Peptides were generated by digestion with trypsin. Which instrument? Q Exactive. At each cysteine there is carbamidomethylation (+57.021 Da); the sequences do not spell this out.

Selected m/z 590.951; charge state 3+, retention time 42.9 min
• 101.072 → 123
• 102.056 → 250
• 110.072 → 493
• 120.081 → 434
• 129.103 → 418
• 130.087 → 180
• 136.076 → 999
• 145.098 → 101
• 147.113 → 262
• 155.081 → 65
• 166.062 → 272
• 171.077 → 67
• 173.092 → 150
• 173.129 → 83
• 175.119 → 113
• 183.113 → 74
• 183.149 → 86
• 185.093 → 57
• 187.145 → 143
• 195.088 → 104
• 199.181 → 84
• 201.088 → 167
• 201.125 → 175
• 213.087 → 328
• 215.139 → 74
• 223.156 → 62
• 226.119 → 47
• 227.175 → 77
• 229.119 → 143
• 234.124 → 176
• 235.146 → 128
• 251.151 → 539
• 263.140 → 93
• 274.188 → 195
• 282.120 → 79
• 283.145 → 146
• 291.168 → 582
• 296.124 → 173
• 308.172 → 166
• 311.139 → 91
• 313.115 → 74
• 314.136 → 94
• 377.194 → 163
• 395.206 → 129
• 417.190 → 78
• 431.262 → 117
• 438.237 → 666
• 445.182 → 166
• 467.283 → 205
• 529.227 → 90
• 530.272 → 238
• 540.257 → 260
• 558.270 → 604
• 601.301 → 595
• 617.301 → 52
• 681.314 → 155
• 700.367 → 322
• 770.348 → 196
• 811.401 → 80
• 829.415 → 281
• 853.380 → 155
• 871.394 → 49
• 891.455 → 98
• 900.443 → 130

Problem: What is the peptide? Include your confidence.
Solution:
#1 IHGSYPDTAEVYFGSK: near certain, 99%

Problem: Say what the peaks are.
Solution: [(102.06, "immonium E"), (110.07, "immonium H"), (120.08, "immonium F"), (129.10, "y1-H2O"), (130.09, "y1-NH3"), (136.08, "immonium Y"), (145.10, "int. TA-CO"), (147.11, "y1"), (155.08, "int. TA-H2O"), (173.09, "int. TA"), (185.09, "int. PD-CO"), (195.09, "int. HG"), (201.09, "int. AE"), (201.13, "int. EV-CO"), (213.09, "int. PD"), (223.16, "a2"), (229.12, "int. EV"), (235.15, "int. VY-CO"), (251.15, "b2"), (263.14, "int. VY"), (282.12, "int. HGS"), (283.15, "int. YF-CO"), (291.17, "y3"), (296.12, "int. PDT-H2O"), (308.17, "b3"), (311.14, "int. YF"), (314.14, "int. PDT"), (377.19, "b4-H2O"), (395.21, "b4"), (438.24, "y4"), (445.18, "int. HGSY"), (530.27, "a5"), (540.26, "b5-H2O"), (558.27, "b5"), (601.30, "y5"), (700.37, "y6"), (770.35, "b7"), (811.40, "y7-H2O"), (829.42, "y7"), (853.38, "b8-H2O"), (871.39, "b8"), (900.44, "y8")]